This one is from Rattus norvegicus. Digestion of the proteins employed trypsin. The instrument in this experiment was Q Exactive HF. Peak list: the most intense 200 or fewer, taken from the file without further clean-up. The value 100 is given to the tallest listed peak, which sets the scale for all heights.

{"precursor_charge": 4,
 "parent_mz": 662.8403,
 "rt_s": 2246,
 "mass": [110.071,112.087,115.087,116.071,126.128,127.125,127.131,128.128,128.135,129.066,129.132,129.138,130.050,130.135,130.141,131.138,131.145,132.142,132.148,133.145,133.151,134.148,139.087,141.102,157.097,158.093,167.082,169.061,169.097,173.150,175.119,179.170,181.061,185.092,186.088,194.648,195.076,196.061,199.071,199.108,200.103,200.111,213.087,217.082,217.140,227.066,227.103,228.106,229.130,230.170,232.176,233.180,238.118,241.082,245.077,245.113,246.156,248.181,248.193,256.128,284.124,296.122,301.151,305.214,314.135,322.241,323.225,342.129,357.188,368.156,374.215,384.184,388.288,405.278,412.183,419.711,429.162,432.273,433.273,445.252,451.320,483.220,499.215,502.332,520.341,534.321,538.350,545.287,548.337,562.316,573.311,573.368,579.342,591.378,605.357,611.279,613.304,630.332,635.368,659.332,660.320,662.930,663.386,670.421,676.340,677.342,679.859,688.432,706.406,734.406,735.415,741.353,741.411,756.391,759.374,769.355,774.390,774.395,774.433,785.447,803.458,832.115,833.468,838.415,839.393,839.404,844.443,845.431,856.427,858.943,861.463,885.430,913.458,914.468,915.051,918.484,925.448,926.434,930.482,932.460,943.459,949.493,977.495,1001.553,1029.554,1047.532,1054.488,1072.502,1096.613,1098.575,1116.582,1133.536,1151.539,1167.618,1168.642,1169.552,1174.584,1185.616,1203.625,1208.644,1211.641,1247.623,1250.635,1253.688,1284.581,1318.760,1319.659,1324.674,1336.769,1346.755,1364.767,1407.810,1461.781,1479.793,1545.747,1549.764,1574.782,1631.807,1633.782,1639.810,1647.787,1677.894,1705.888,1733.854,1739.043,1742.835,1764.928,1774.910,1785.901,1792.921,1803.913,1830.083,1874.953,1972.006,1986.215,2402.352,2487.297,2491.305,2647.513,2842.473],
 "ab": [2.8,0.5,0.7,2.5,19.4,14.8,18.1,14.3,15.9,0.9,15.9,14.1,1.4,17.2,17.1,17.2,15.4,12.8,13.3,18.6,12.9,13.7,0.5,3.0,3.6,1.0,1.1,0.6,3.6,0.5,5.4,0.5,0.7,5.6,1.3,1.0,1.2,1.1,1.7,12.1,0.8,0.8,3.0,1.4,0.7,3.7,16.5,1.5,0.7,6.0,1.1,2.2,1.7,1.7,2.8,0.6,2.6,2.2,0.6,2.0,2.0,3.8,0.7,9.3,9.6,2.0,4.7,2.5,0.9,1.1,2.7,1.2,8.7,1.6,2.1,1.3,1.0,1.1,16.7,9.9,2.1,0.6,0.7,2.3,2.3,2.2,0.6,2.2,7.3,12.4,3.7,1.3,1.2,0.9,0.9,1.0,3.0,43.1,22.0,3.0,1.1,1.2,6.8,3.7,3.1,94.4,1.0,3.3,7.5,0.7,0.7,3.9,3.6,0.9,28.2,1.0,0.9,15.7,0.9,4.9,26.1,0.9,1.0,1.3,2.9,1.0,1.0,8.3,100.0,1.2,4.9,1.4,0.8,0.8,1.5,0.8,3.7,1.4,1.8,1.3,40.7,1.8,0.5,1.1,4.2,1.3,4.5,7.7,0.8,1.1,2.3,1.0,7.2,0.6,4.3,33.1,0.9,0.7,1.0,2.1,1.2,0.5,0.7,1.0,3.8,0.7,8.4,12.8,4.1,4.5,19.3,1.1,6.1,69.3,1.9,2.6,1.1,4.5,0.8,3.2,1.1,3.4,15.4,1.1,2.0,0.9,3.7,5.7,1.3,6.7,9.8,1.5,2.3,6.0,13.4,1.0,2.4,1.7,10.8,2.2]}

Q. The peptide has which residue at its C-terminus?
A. Arginine [R].

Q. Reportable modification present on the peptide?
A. Yes, it has a TMTpro tag on the N-terminus and a TMTpro tag on K7.

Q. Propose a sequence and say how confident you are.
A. [TMTpro]-QEDPASK[TMTpro]DPESPEGQAQAR - near certain

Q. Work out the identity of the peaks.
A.
- 175.12: y1
- 246.16: y2
- 374.22: y3
- 445.25: y4
- 573.31: y5
- 630.33: y6
- 759.37: y7
- 856.43: y8
- 943.46: y9
- 1072.50: y10
- 1169.55: y11
- 1284.58: y12
- 858.94: y13^2
- 1803.91: y14
- 1874.95: y15
- 1972.01: y16
- 433.27: b1
- 562.32: b2
- 677.34: b3
- 774.40: b4
- 845.43: b5
- 932.46: b6
- 1364.77: b7
- 1479.79: b8
- 1705.89: b10
- 1792.92: b11
- 158.09: y1-NH3
- 229.13: y2-NH3
- 357.19: y3-NH3
- 613.30: y6-NH3
- 838.42: y8-H2O
- 839.39: y8-NH3
- 419.71: y8-H2O^2
- 925.45: y9-H2O
- 926.43: y9-NH3
- 1054.49: y10-H2O
- 1151.54: y11-H2O
- 1785.90: y14-H2O
- 977.50: y16-H2O^2
- 545.29: b2-NH3
- 659.33: b3-H2O
- 660.32: b3-NH3
- 756.39: b4-H2O
- 1346.76: b7-H2O
- 1461.78: b8-H2O
- 844.44: b10-H2O^2
- 1774.91: b11-H2O
- 405.28: a1
- 534.32: a2
- 1336.77: a7
- 1677.89: a10
- 1764.93: a11
- 1324.67: prec^2
- 141.10: int PA-CO
- 157.10: int SP-CO
- 167.08: int SP-H2O
- 169.10: int PA
- 185.09: int SP
- 186.09: int GQ
- 199.07: int ES-H2O
- 199.11: int PE-CO
- 200.10: int QA
- 213.09: int DP
- 217.08: int ES
- 227.07: int ED-H2O
- 227.10: int PE
- 238.12: int PAS-H2O
- 245.08: int ED
- 256.13: int PAS
- 284.12: int DPA
- 296.12: int PES-H2O
- 314.14: int PES
- 342.13: int EDP
- 412.18: int PEGQ
- 429.16: int DPES
- 483.22: int PEGQA
- 502.33: int SK[TMTpro]-H2O
- 520.34: int SK[TMTpro]
- 548.34: int K[TMTpro]D
- 573.37: int ASK[TMTpro]-H2O
- 591.38: int ASK[TMTpro]
- 611.28: int PEGQAQ
- 635.37: int SK[TMTpro]D
- 688.43: int PASK[TMTpro]
- 706.41: int ASK[TMTpro]D
- 774.43: int K[TMTpro]DPE
- 803.46: int PASK[TMTpro]D
- 112.09: Imm-R-NH3
- 305.21: whole tag
- 126.13: reporter ion
- 127.13: reporter ion
- 127.13: reporter ion
- 128.13: reporter ion
- 128.14: reporter ion
- 129.13: reporter ion
- 129.14: reporter ion
- 130.14: reporter ion
- 130.14: reporter ion
- 131.14: reporter ion
- 131.15: reporter ion
- 132.14: reporter ion
- 132.15: reporter ion
- 133.15: reporter ion
- 133.15: reporter ion
- 134.15: reporter ion
- 200.11: int PE-CO 13C
- 228.11: int PE 13C

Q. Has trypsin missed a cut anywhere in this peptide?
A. Yes, 1: after K7.

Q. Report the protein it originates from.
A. RCG51505, isoform CRA_a (Palm3, A6IYB5), residues 77 to 95.